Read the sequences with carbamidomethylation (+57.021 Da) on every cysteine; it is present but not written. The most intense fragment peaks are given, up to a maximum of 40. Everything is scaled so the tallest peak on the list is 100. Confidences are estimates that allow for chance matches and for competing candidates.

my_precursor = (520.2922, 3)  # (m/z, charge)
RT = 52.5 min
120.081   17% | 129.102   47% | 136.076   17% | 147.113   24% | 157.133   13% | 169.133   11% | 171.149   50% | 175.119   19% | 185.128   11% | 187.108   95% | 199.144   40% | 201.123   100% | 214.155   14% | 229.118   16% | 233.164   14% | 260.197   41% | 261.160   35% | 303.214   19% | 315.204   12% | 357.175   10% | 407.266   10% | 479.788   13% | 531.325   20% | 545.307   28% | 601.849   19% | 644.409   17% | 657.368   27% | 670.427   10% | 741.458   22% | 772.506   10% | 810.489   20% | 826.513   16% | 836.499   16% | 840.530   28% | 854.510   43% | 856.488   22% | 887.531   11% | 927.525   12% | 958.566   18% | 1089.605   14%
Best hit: DLQIMADKIVEKR - firm
Mods: none | Theoretical neutral mass: 1557.8549 Da | Mass error: -0.1 ppm | Explained intensity: 35% | Bond coverage: 10 of 12 | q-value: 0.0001 | Measured neutral mass: 1557.855 Da | Order not fixed by the main ion series: D1-L2, V10-E11
Fragment ions: 175.12 (y1); 201.12 (a2); 229.12 (b2); 303.21 (y2); 357.18 (b3); 479.79 (y8 2+); 531.33 (y4); 545.31 (y9 2+); 601.85 (y10 2+); 644.41 (y5); 657.37 (y11-NH3 2+); 772.51 (y6); 887.53 (y7); 958.57 (y8); 1089.61 (y9)

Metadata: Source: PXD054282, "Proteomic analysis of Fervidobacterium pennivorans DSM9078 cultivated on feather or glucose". Sample from Fervidobacterium pennivorans DSM 9078. Recorded for this sample: strain: DSM 9078; genome: CP003260. Digested with trypsin. The measurements were made on Orbitrap Exploris 480.